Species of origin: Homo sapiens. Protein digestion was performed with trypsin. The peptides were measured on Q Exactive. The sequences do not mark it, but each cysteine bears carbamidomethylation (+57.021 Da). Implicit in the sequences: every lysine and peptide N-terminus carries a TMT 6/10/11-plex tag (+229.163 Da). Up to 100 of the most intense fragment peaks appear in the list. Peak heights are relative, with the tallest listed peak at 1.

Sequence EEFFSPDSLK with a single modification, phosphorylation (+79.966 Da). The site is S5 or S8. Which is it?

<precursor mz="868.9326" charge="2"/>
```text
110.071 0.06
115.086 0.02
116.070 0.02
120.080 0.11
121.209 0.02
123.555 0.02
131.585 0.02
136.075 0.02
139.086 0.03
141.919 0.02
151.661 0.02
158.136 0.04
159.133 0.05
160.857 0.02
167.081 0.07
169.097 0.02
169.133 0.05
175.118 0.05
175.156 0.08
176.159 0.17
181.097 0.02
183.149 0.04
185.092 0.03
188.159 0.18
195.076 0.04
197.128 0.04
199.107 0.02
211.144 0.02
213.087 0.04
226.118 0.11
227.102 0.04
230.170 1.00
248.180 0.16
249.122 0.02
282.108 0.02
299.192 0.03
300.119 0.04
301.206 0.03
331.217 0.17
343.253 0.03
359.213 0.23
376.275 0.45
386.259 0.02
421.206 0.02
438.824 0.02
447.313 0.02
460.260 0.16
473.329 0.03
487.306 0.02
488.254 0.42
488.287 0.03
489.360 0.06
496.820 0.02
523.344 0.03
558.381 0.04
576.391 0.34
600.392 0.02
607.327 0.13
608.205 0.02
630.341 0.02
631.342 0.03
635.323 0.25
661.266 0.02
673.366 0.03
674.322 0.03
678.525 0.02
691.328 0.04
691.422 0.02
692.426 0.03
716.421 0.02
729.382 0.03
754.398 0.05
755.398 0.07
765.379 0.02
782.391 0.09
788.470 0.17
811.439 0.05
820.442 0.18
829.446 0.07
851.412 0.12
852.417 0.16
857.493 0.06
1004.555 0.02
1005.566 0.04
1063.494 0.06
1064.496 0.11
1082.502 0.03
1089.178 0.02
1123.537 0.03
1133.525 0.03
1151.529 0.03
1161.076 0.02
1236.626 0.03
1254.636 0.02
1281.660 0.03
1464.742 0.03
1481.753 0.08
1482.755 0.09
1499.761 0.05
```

The modification sits at S5, so the peptide is EEFFS(ph)PDSLK. When tested against y3 at 576.391, y4 at 691.422 and y5 at 788.470, the placement at S5 holds and the placement at S8 does not.

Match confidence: 0.99
Assigned peaks: 120.080 imm F | 230.170 whole tag | 282.108 internal-PDS-H2O | 300.119 internal-PDS | 331.217 a1 | 359.213 b1 | 376.275 y1 | 460.260 a2 | 488.254 b2 | 489.360 y2 | 558.381 y3-H2O | 576.391 y3 | 607.327 a3 | 635.323 b3 | 691.422 y4 | 754.398 a4 | 782.391 b4 | 788.470 y5 | 851.412 b5-H3PO4 | 857.493 y6-H3PO4 | 1004.555 y7-H3PO4 | 1063.494 b7-H3PO4